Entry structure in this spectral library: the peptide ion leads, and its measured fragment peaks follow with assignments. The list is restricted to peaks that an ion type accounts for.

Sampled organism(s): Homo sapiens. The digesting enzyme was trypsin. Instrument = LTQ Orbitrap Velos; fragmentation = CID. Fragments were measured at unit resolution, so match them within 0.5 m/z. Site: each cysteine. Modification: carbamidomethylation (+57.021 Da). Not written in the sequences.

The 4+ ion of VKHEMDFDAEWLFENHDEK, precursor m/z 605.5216
276.12	23	y2
501.93	36	b8 2+
537.33	34	b9 2+
642.38	12	y5
694.74	43	b11 2+
709.58	46	y11 2+
740.42	31	b6
741.40	18	b6 iso1
751.71	46	b12 2+
767.25	100	y12 2+
771.38	27	y6
772.39	12	y6 iso1
898.04	13	y14 2+
918.40	34	y7
919.46	12	y7 iso1
Probability: 99%

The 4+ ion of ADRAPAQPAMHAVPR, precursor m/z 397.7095
256.19	2	b5 2+
291.72	9	b6 2+
355.77	30	b7 2+ or y6 2+
414.24	2	b4
439.89	100	y8 2+ or b9 2+
503.95	3	y9 2+
582.35	5	b6
583.38	1	b6 iso1
Probability: 99%